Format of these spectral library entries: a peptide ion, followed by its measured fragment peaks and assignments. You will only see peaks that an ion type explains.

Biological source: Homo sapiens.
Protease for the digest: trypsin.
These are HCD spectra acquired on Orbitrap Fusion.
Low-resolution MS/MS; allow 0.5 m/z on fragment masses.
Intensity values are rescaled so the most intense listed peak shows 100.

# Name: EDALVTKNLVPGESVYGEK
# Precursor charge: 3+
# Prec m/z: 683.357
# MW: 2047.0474
#peak_mz,Int.,Annotation
129.11,9,y1-H2O
136.06,7,Imm-Y
245.18,4,b2
316.16,8,b3
429.19,12,b4
483.47,58,y9++
496.28,12,y4
510.30,5,b5-H2O
528.41,10,b5
529.41,5,b5 M+1
611.42,7,b6-H2O
757.62,7,b7
853.54,12,b8-H2O
868.47,19,y8
869.44,12,y8 M+1
871.51,15,b8
965.53,100,y9
966.53,59,y9 M+1
984.56,20,b9
985.59,13,b9 M+1
1065.67,4,b10-H2O
1083.65,5,b10
Match probability: 99%

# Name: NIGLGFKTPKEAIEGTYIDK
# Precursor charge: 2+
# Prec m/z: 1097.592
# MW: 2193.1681
#peak_mz,Int.,Annotation
129.13,23,y1-H2O
200.18,51,a2
228.21,60,b2
262.21,31,y2
285.18,54,b3
375.28,33,y3
538.37,30,y4
574.44,14,a6
585.37,22,b6-NH3
602.43,23,b6
696.40,42,y6
697.46,18,y6 M+1
730.50,17,b7
825.48,36,y7
826.51,21,y7 M+1
831.58,68,b8
832.56,38,b8 M+1
899.28,30,y16++
910.85,26,b17++
955.92,23,y17++
967.39,18,b18++
984.39,75,y18++
1024.86,66,b19++
1089.03,100,prec-H2O++
1363.82,81,y12
1364.82,63,y12 M+1
1369.91,15,b13
1464.90,39,y13
1465.88,39,y13 M+1
1592.94,14,y14
1593.99,15,y14 M+1
Match probability: 99%